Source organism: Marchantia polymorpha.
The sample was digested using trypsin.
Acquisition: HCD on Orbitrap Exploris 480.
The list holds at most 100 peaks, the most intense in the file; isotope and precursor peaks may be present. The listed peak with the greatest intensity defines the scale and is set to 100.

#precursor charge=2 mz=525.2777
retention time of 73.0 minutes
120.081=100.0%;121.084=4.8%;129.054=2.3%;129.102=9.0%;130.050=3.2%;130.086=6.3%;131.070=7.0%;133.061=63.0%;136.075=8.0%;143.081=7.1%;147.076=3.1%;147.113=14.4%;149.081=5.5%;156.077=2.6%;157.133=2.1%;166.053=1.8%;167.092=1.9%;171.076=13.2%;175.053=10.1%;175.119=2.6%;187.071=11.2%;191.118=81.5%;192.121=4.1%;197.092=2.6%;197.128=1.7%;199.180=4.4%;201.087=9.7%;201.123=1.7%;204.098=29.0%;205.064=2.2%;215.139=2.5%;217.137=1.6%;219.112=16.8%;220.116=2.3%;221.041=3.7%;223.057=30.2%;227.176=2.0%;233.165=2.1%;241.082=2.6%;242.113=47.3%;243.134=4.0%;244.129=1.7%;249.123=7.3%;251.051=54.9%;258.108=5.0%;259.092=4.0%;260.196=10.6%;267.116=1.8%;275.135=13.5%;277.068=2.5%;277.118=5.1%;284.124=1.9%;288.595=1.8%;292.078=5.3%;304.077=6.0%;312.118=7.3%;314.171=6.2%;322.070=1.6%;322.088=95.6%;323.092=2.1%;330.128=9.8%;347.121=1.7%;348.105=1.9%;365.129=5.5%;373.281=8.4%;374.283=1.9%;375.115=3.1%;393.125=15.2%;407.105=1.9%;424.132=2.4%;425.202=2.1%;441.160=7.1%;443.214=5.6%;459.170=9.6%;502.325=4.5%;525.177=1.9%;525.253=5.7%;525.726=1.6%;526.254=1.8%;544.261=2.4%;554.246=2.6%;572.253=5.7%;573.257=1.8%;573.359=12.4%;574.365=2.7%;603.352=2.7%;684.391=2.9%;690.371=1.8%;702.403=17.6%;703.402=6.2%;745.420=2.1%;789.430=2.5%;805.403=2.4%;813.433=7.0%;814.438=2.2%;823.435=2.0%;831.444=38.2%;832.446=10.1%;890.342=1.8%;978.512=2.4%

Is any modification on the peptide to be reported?
The answer is no.

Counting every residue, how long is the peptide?
The peptide has 9 residues.

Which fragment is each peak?
120.081 Imm-F
191.118 a(2)
831.444 y(7)
702.403 y(6)
219.112 b(2)
147.113 y(1)
573.359 y(5)
260.196 y(2)
832.446 y(7) isotope
330.128 int EEA
459.170 int EEAE
129.102 y(1)-H2O
373.281 y(3)
312.118 int EEA-H2O
813.433 y(7)-H2O
130.086 y(1)-NH3
703.402 y(6) isotope
314.171 int AEL
443.214 int EAEL
121.084 Imm-F isotope
502.325 y(4)
192.121 a(2) isotope
684.391 y(6)-H2O
574.365 y(5) isotope
978.512 y(8)
220.116 b(2) isotope
814.438 y(7)-H2O isotope
374.283 y(3) isotope

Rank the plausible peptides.
1) AFEEAELLK | secure